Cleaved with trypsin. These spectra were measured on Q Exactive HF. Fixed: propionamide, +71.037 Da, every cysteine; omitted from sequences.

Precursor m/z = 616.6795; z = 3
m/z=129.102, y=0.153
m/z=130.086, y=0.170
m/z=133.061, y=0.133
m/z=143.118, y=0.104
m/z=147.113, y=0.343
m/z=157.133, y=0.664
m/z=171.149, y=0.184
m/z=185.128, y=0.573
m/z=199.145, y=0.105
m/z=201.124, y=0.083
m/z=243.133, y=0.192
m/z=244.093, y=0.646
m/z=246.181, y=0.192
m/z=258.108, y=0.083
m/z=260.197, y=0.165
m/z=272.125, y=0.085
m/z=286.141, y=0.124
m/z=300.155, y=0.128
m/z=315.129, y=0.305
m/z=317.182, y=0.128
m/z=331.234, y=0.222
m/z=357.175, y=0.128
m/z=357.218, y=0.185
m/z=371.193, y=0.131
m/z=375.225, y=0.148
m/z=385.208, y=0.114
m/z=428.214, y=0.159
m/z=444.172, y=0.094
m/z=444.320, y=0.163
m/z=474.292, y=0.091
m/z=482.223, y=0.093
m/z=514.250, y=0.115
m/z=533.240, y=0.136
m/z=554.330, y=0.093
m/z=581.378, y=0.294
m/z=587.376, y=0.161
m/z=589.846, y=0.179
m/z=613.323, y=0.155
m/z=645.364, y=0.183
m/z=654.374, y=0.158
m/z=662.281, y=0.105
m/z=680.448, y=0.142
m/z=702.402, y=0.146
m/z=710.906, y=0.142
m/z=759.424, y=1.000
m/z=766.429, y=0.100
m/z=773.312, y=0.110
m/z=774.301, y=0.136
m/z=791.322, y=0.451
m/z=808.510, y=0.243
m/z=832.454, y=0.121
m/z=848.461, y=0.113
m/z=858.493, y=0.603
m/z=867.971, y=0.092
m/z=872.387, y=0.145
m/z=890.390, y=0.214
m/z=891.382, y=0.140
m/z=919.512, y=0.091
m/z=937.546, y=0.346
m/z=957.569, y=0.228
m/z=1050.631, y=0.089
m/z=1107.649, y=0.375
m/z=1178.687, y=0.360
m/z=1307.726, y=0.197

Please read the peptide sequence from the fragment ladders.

Precursor (3+) at m/z 616.6795: neutral mass 1847.017 Da.

In the y series, reading runs from the C-terminus and begins at water plus a proton (19.018):
y1 147.113: +128.095 = K
y2 260.197: +113.084 = L/I
y3 331.234: +71.037 = A
y4 444.320: +113.086 = L/I
y5 581.378: +137.058 = H
y6 680.448: +99.070 = V
y7 808.510: +128.062 = Q
y8 937.546: +129.036 = E
y9 1050.631: +113.085 = L/I
y10 1107.649: +57.018 = G
y11 1178.687: +71.038 = A
y12 1307.726: +129.039 = E
Final y -> MH+: 540.30 = an unresolved gap

For the b series, read from the N-terminus and start from a proton (1.007):
b2 185.128: +184.121 = a mass that would fit A + L/I
b3 300.155: +115.027 = D
b4 428.214: +128.059 = Q

The complement of y 1307.726 lies 113.09 from b 428.214: L/I

So far the sequence reads <184.121>DQLEAGLEQVHLALK, with masses in place of the unread parts. I and L are not distinguished.

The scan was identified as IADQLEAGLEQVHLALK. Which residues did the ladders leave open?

- IA: calculated 184.121, observed 184.121
Calculated mass 1847.015 Da; observed 1847.017 Da.

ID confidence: confident
Fragment ions: 129.102 is y1-H2O; 130.086 is y1-NH3; 147.113 is y1; 157.133 is a2; 185.128 is b2; 243.133 is internal LE; 244.093 is internal DQ; 258.108 is internal EQ; 260.197 is y2; 300.155 is b3; 315.129 is internal ADQ; 331.234 is y3; 357.175 is internal DQL; 371.193 is internal QLE; 428.214 is b4; 444.320 is y4; 554.330 is y10++; 581.378 is y5; 589.846 is y11++; 645.364 is y12-H2O++; 654.374 is y12++; 680.448 is y6; 702.402 is y13-NH3++; 710.906 is y13++; 766.429 is y14-NH3++; 808.510 is y7; 832.454 is y15++; 867.971 is y16++; 937.546 is y8; 1050.631 is y9; 1107.649 is y10; 1178.687 is y11; 1307.726 is y12
Apparently also in the isolation window: M(ox)SINAEEVVVGDLVEVK, 3+, precursor 616.32. Ions: 246.181 is y2; 375.225 is y3; 474.292 is y4; 533.240 is b5; 587.376 is y5; 662.281 is b6; 759.424 is y7; 791.322 is b7; 858.493 is y8; 890.390 is b8